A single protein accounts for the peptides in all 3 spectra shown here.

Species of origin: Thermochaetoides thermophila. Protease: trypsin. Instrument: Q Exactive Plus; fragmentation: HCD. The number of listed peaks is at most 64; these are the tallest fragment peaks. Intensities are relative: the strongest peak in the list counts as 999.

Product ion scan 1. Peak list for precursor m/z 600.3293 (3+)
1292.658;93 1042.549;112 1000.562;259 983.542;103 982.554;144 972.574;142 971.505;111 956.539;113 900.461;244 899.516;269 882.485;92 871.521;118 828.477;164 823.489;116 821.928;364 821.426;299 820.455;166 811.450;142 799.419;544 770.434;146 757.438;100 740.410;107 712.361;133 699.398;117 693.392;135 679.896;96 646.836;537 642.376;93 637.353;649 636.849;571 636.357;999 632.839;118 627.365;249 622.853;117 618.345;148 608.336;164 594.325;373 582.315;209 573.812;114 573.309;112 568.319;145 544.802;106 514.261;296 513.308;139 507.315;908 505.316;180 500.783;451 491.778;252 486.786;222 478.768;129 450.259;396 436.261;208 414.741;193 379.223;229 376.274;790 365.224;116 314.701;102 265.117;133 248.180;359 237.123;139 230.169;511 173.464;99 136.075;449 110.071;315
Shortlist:
#1 (tmt)-RLEEAATYEMK(tmt), 99%
Peak annotations:
376.274,y1
507.315,y2
636.357,y3
799.419,y4
900.461,y5
971.505,y6
1042.549,y7
314.701,b3^2
757.438,b4
379.223,b4^2
828.477,b5
414.741,b5^2
899.516,b6
450.259,b6^2
1000.562,b7
500.783,b7^2
582.315,b8^2
1292.658,b9
646.836,b9^2
712.361,b10^2
618.345,y3-H2O
740.410,b4-NH3
811.450,b5-NH3
882.485,b6-NH3
982.554,b7-H2O
983.542,b7-NH3
491.778,b7-H2O^2
573.309,b8-H2O^2
871.521,a6
594.325,precursor-H2O^3
237.123,internal-TY-CO
265.117,internal-TY
136.075,immonium Y
230.169,intact tag
573.812,b8-H2O^2 13C

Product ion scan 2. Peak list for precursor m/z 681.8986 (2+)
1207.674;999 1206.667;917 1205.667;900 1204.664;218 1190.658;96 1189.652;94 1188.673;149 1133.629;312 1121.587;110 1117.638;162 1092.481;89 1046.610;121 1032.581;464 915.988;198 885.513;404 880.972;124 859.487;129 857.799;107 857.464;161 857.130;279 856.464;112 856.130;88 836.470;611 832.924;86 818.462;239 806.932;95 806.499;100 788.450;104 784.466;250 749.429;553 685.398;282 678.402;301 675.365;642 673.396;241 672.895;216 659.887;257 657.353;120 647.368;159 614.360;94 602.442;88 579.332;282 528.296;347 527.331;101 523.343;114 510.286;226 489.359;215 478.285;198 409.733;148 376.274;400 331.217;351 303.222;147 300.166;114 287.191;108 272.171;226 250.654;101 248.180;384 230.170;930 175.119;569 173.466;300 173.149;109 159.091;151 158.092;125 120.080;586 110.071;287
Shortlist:
#1 (tmt)-TFTVASPLAAR, 99%
Peak annotations:
175.119,y1
527.331,y5
614.360,y6
685.398,y7
784.466,y8
885.513,y9
1032.581,y10
331.217,b1
478.285,b2
579.332,b3
678.402,b4
836.470,b6
1046.610,b8
1117.638,b9
1188.673,b10
158.092,y1-NH3
300.166,y3-NH3
818.462,b6-H2O
303.222,a1
672.895,precursor-H2O^2
120.080,immonium F
230.170,intact tag
673.396,precursor-H2O^2 13C

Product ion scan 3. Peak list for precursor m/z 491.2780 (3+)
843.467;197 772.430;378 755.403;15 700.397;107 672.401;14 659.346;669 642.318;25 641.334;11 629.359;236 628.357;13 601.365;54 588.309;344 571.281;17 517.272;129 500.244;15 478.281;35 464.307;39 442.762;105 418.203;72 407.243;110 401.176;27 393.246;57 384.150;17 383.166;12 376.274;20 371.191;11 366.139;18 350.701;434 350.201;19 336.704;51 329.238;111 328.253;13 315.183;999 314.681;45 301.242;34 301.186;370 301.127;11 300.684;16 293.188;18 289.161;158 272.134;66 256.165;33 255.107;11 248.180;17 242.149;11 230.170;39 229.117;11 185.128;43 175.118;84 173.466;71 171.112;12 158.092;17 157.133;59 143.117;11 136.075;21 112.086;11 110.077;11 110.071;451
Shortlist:
#1 (tmt)-VYHALAAVENR, 99%
Peak annotations:
175.118,y1
289.161,y2
418.203,y3
517.272,y4
588.309,y5
659.346,y6
772.430,y7
843.467,y8
329.238,b1
629.359,b3
315.183,b3^2
700.397,b4
350.701,b4^2
407.243,b5^2
442.762,b6^2
478.281,b7^2
158.092,y1-NH3
272.134,y2-NH3
401.176,y3-NH3
500.244,y4-NH3
571.281,y5-NH3
641.334,y6-H2O
642.318,y6-NH3
755.403,y7-NH3
301.242,a1
464.307,a2
601.365,a3
672.401,a4
143.117,internal-AV-CO
157.133,internal-AL-CO
171.112,internal-AV
185.128,internal-AL
229.117,internal-VE
242.149,internal-AAV
256.165,internal-ALA
301.127,internal-YH
371.191,internal-AAVE
110.071,immonium H
112.086,immonium R-NH3
136.075,immonium Y
230.170,intact tag

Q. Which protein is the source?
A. Protein kinase domain-containing protein (CTHT_0036940, G0S7N3, Chaetomium thermophilum).

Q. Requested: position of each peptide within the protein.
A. TFTVASPLAAR (69-79), RLEEAATYEMK (213-223), VYHALAAVENR (597-607).

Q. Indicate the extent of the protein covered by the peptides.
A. Out of 676 residues, 33; that is 5%.